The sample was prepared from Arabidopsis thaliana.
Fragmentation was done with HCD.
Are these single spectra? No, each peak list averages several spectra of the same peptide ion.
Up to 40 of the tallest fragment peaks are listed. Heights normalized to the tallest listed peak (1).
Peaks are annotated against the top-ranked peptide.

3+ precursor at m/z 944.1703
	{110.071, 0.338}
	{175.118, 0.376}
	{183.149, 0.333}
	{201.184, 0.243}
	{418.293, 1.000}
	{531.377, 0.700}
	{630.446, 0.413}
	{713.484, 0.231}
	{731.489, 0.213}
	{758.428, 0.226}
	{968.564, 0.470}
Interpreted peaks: 175.118: y1 +R, 758.428: y6, 968.564: y8 +PI, 418.293: b1 +[iTRAQ8plex]-L, 531.377: b2 +I, 630.446: b3 +V, 731.489: b4 +T, 713.484: b4-H2O, 110.071: imm H
Hits: {"[iTRAQ8plex]-LIVTLDGEDVVDC[Carbamidomethyl]EPILGYLHR": "good, 90%"}
Calculated monoisotopic mass: 2829.4889 Da; Cleavages seen: 7 of 21; Protein: NAD(P)H-quinone oxidoreductase subunit H, chloroplastic (ndhH, P56753); Residues: 28-49; Species: Arabidopsis thaliana